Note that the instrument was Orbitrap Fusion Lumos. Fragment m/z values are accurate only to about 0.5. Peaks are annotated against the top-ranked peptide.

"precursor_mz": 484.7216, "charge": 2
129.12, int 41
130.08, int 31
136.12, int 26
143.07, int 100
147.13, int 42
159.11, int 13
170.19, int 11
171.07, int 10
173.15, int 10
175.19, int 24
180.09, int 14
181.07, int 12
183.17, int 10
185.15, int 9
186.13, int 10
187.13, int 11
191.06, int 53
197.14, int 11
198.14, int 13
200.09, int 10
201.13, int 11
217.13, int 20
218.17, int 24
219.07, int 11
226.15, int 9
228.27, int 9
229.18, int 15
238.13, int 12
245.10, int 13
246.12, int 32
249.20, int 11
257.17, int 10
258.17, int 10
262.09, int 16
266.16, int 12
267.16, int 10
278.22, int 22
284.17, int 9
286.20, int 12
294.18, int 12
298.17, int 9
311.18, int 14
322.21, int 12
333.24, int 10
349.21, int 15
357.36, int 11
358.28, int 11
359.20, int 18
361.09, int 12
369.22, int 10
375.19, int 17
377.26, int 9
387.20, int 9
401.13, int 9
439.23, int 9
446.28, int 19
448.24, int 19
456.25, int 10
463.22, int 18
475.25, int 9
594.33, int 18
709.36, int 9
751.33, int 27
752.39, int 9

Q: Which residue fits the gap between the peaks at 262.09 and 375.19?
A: A difference of 113.10 is observed; it matches leucine or isoleucine (L/I), residue mass 113.08.

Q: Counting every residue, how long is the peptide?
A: 8 amino acid residues.

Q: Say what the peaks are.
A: 147.13 y1 +K, 218.17 y2 +A, 349.21 y3 +M, 463.22 y4 +N, 594.33 y5 +M, 262.09 b2 +M(ox)N, 375.19 b3 +L, 751.33 b6 +MNM, 129.12 y1-H2O, 201.13 y2-NH3, 245.10 b2-NH3, 752.39 b6 iso1

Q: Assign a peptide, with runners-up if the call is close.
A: M(ox)NLMNMAK (high) / MNLM(ox)NMAK (very low)
Localization is not certain.

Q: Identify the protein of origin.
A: Protein RUFY3 (Rufy3, Q9D394), residues 70 to 77.

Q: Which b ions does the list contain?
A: b2, b3 and b6.

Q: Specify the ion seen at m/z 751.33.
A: Ion: b6. m/z: 751.33. Corresponds to the first 6 residues (MNLMNM), charge 1+.